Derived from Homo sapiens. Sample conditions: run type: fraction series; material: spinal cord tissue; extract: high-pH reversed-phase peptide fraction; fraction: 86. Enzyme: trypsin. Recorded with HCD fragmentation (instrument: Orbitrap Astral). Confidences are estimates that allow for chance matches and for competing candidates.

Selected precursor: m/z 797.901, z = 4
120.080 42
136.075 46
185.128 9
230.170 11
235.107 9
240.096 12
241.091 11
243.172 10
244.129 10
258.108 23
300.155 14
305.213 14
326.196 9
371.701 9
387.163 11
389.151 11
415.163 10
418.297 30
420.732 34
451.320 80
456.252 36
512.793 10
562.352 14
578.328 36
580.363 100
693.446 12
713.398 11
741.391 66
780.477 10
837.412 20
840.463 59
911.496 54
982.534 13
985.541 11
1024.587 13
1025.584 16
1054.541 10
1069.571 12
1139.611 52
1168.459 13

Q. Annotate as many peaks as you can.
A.
* 451.32 = y(1)
* 580.36 = y(2)
* 693.45 = y(3)
* 780.48 = y(4)
* 418.30 = b(1)
* 578.33 = b(2)
* 741.39 = b(3)
* 840.46 = b(4)
* 911.50 = b(5)
* 1024.59 = b(6)
* 1139.61 = b(7)
* 562.35 = y(2)-H2O
* 713.40 = a(3)
* 185.13 = int(AL)
* 240.10 = int(EQ-H2O)
* 258.11 = int(EQ)
* 300.16 = int(ALD)
* 389.15 = int(QEM)
* 120.08 = immonium F
* 136.08 = immonium Y
* 305.21 = whole tag
* 1025.58 = b(6) isotope

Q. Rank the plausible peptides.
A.
#1 [TMTpro]-LC[Carbamidomethyl]YVALDFEQEMAMAASSSSLEK[TMTpro]: very strong